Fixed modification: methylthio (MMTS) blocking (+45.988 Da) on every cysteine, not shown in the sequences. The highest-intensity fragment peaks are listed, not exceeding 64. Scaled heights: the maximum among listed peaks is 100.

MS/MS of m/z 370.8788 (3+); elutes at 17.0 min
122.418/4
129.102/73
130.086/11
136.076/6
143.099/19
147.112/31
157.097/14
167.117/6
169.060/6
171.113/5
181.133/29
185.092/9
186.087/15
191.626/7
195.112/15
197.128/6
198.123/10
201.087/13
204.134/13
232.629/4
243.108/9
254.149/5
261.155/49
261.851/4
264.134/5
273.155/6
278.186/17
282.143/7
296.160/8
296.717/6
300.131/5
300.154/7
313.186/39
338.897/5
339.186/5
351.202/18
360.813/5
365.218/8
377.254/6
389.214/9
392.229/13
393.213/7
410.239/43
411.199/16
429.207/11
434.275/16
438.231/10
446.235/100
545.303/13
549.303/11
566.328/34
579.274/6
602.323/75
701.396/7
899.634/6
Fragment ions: y(1) +K (147.112), y(2) +G (204.134), y(3) +G (261.155), y(4) +Q (389.214), y(4)²⁺ (195.112), y(5) +G (446.235), y(6) +V (545.303), y(6)²⁺ (273.155), y(7) +G (602.323), y(8) +V (701.396), y(8)²⁺ (351.202), b(3) +KSP (313.186), b(3)²⁺ (157.097), b(4) +P (410.239), b(6) +VG (566.328), y(1)-H2O (129.102), y(1)-NH3 (130.086), y(5)-NH3 (429.207), b(2)-H2O (198.123), b(3)-NH3 (296.160), b(4)-H2O (392.229), b(4)-NH3 (393.213), b(6)-NH3 (549.303), internal-SP (185.092), internal-GQ (186.087), internal-PV (197.128), internal-GQG (243.108), internal-PVG (254.149), internal-SPP-H2O (264.134), internal-SPP (282.143), internal-GQGG (300.131)
Proposed sequence: KSPPVGVGQGGK
Reliability: high, 99%
Alternative assignments: none
PTMs: none; Precursor error: -4.3 ppm; Intensity explained: 75%; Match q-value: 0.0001; Observed mass: 1109.615 Da; Stretches of unproven order: K1-P3

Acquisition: The sample comes from Marchantia polymorpha. The peptides result from digestion with trypsin. Run on Orbitrap Exploris 480, fragmented with HCD.